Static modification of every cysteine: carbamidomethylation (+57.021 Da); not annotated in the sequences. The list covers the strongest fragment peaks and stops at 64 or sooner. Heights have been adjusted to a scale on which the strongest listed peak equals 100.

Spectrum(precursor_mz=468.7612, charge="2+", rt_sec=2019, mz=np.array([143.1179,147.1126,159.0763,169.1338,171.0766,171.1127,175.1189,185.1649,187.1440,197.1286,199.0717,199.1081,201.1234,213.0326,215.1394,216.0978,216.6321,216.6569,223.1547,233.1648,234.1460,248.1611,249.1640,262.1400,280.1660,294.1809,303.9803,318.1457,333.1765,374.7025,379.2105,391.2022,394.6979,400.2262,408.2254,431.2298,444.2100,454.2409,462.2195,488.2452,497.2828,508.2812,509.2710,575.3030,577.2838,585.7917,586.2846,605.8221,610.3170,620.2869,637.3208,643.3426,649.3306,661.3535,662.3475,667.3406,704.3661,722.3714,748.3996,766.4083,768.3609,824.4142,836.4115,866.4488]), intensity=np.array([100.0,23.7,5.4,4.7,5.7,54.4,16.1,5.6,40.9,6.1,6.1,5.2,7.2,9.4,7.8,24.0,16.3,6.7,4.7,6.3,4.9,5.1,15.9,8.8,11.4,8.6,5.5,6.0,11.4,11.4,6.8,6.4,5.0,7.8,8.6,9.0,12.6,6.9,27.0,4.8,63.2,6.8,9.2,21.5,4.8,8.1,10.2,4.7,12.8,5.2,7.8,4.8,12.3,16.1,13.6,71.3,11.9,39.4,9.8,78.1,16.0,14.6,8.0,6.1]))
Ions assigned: y1 at 147.11, y2 at 294.18, y3 at 408.23, y4 at 509.27, y5 at 610.32, y6 at 667.34, y7 at 766.41, b2 at 171.11, b7 at 643.34, y6-H2O at 649.33, y7-H2O at 748.40, y7-H2O^2 at 374.70, a2 at 143.12, GT internal at 159.08, TN internal at 216.10
Peptide matches:
1. AVVGTTNFK - 99%
Mods: none
Molecular formula: C42H69N11O13
Mass error: +0.2 ppm
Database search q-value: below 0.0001
Precursor neutral mass: 935.508 Da
Order not shown by the fragments: A1-V2

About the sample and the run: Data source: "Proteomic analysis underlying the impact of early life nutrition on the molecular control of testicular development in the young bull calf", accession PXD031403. The biological source of the sample is Bos taurus. Sample details: material: testes parenchyma. The proteins underwent trypsin digestion. Acquired on Q Exactive with HCD.